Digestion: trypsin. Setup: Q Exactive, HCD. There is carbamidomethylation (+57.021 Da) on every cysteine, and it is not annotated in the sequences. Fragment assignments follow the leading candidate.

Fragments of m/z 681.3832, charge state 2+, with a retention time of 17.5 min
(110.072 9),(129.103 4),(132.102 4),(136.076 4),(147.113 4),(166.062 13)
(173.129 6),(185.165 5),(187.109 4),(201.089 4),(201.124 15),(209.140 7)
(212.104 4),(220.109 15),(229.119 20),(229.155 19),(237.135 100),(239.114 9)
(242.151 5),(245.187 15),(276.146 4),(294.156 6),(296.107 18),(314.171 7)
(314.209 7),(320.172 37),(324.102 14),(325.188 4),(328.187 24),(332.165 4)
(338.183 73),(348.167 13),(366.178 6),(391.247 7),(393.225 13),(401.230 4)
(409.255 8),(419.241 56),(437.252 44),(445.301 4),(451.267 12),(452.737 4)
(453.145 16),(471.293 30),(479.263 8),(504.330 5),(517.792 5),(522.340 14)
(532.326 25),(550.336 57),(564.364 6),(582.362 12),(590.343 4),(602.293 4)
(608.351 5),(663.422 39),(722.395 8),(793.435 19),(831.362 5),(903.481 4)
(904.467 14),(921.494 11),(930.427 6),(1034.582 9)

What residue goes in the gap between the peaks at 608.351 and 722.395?
The interval measures 114.044 and matches asparagine (N), residue mass 114.043.

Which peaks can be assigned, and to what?
mz,ion
110.07,H immonium
129.10,y_1-H2O
147.11,y_1
201.12,a_2
229.12,b_2
328.19,b_3
452.74,y_8-NH3 2+
471.29,y_4
517.79,y_9 2+
608.35,y_5
722.40,y_6
793.44,y_7
904.47,y_8-NH3
921.49,y_8
1034.58,y_9

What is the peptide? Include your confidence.
LDVLQANHPNLK (prob. 99%)

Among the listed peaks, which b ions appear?
b2 and b3.

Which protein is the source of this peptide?
NADH-cytochrome b5 reductase-like protein (CBR2, P83291), residues 238 to 249.

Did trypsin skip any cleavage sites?
None were missed.